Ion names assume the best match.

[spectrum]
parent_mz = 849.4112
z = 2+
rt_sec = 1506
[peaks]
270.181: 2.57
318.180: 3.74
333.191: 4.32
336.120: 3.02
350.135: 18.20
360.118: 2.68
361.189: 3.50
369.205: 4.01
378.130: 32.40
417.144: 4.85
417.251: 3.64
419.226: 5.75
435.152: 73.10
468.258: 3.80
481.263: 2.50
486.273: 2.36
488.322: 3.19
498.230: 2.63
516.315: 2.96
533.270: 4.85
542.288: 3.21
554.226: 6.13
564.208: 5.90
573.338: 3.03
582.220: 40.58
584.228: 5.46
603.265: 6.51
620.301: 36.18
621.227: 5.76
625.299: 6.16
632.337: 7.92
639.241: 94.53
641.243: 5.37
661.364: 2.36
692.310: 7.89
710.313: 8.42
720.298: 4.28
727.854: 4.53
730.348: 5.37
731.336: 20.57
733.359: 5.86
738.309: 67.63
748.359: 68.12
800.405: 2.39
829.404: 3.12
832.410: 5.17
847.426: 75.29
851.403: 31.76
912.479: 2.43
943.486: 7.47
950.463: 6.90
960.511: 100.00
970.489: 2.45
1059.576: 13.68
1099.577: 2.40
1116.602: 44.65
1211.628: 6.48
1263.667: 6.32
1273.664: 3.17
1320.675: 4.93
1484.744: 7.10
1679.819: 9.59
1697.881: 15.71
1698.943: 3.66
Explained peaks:
270.181 → GVL internal
318.180 → y3
336.120 → DYG internal
350.135 → a3
360.118 → b3-H2O
361.189 → GFGV internal
378.130 → b3
417.144 → b4-H2O
417.251 → FGVL internal
419.226 → y4
435.152 → b4
533.270 → y5
554.226 → a5
564.208 → b5-H2O
582.220 → b5
620.301 → y6
621.227 → b6-H2O
632.337 → y12(2+)
639.241 → b6
710.313 → a7
720.298 → b7-H2O
730.348 → y7-H2O
731.336 → y7-NH3
738.309 → b7
748.359 → y7
847.426 → y8
943.486 → y9-NH3
950.463 → b9
960.511 → y9
1059.576 → y10
1099.577 → y11-NH3
1116.602 → y11
1263.667 → y12
Peptide call: (ac)-GDYGFGVLVQSNTGNK (prob. 0.99)
Mods: acetylation on the N-terminus
Chemical formula: C74H112N20O26
Calculated monoisotopic mass: 1696.8057 Da
Error: +1.3 ppm
Intensity explained: 82%
Protein: Cytoplasmic polyadenylation element-binding protein 4 (Cpeb4, Q7TN98)
Protein positions: 2-17
Order taken from the database: G1-Y3, G14-K16

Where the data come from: The sample was taken from Mus musculus. Camk2a+ excitatory neurons in mice were labelled in vivo with a cell-type-specific BONCAT tool (mutant PheRS expressed under Camk2a-Cre), brain regions were dissected, and labelled nascent proteins were enriched and analysed by LC-MS. These runs compare cortex from a BONCAT transgenic mouse with a wild-type background control to identify labelled neuronal proteins. Experimental condition: extract: BONCAT-labelled protein enrichment (DBCO beads). Cleaved with trypsin. Acquisition instrument: timsTOF Pro.